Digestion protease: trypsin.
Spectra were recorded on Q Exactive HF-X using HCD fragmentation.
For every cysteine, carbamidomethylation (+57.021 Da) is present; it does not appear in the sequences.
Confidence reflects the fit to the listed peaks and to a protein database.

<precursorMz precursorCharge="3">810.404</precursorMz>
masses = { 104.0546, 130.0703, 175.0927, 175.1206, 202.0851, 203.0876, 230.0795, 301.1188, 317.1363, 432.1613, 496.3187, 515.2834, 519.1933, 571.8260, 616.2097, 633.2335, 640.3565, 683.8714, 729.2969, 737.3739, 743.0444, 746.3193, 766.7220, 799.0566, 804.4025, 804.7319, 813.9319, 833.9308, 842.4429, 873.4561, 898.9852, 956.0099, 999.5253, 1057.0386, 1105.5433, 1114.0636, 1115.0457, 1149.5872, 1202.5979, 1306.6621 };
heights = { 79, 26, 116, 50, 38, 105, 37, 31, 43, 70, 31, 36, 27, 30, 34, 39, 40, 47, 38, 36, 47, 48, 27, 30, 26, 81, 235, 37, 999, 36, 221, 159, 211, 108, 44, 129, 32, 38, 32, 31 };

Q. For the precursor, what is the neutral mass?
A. The calculation (m/z − 1.00728) × 3 returns 2428.190 Da.

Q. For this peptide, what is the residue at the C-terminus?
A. R, arginine.

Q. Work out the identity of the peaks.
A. 175.12 y1 +R, 873.46 y8, 515.28 y9++ +R, 571.83 y10++ +L, 640.36 y11++ +H, 683.87 y12++ +S, 813.93 y14++ +PY, 842.44 y15++ +G, 898.99 y16++ +I, 956.01 y17++ +N, 999.53 y18++ +S, 1057.04 y19++ +D, 1114.06 y20++ +N, 743.04 y20+++, 1149.59 y21++ +A, 766.72 y21+++, 203.09 b2 +MA, 317.14 b3 +N, 432.16 b4 +D, 519.19 b5 +S, 633.23 b6 +N, 746.32 b7 +I, 833.93 y15-NH3++, 1105.54 y20-NH3++, 616.21 b6-NH3, 729.30 b7-NH3, 175.09 a2, 804.40 precursor-H2O+++, 804.73 precursor-NH3+++, 202.09 int. SN, 230.08 int. ND, 301.12 int. AND, 104.05 immonium M

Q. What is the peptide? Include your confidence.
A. MANDSNIGPYSHLRPNSTIGER (prob. 99%)